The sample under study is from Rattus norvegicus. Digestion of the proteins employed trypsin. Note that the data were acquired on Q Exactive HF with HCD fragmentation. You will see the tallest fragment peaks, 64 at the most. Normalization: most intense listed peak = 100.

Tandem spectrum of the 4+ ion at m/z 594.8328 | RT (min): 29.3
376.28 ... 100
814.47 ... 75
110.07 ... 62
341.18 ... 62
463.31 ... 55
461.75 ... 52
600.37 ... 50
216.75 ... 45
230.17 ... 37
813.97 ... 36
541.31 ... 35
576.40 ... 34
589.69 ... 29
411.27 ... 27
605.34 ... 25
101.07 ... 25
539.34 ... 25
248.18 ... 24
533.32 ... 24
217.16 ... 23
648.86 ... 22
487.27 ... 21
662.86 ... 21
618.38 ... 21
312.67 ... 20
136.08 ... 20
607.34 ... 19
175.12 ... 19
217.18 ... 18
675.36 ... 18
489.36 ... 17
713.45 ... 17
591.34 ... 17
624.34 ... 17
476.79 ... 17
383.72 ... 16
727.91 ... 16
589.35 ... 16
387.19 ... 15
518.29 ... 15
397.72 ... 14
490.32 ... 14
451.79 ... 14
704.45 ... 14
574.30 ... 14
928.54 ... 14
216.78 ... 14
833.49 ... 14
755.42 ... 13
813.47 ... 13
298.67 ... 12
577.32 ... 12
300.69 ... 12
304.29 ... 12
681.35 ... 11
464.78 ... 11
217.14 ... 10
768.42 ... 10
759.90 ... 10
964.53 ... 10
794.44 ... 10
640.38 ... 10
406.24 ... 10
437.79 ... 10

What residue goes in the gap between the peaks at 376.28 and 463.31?
Observed 87.03, residue mass 87.03, matched to serine (S).

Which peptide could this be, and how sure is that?
[+229.1629]-EQHGLQLQGEVSQLHSK[+229.1629]
Assignment confidence: very high, 99%

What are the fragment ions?
immonium Q at 101.07, immonium H at 110.07, whole tag at 230.17, y3++ at 300.69, b3++ at 312.67, b4++ at 341.18, y1 at 376.28, b5++ at 397.72, b6++ at 461.75, y2 at 463.31, y6++ at 464.78, b2 at 487.27, b7++ at 518.29, y3 at 600.37, y9++ at 607.34, b3 at 624.34, y10-NH3++ at 662.86, b10++ at 675.36, b4 at 681.35, y4 at 713.45, y11++ at 727.91, b12-NH3++ at 759.90, b5 at 794.44, y6 at 928.54

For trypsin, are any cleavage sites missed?
No missed cleavages.

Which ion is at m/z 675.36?
m/z 675.36, ion b10++, the first 10 residues (EQHGLQLQGE), charge 2+.

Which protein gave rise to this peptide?
Early endosome antigen 1 (Eea1, A0A8I6AIN6), residues 553 to 569.

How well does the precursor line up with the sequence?
The deviation from the calculated m/z of 594.8314 is +2.4 ppm.